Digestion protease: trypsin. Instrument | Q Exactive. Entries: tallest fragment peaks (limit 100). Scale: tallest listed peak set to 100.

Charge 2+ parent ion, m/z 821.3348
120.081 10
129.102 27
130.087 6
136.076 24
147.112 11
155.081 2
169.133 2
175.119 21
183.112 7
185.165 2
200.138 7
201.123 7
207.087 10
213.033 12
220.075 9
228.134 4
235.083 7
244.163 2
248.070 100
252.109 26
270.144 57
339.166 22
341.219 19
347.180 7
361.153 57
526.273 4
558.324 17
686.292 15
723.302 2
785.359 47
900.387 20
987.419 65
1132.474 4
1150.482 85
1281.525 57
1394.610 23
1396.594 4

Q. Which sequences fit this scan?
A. SC[+57.0215]LMYSDVC[+57.0215]STYR (90%)

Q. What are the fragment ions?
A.
136.076 → imm Y
175.119 → y1
220.075 → a2
248.070 → b2
361.153 → b3
686.292 → y5
785.359 → y6
900.387 → y7
987.419 → y8
1132.474 → y9-H2O
1150.482 → y9
1281.525 → y10
1394.610 → y11

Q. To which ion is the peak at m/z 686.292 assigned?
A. The signal at m/z 686.292 is annotated y5: the last 5 residues (CSTYR), charge 1+.

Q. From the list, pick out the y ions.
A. y1, y5, y6, y7, y8, y9, y10 and y11.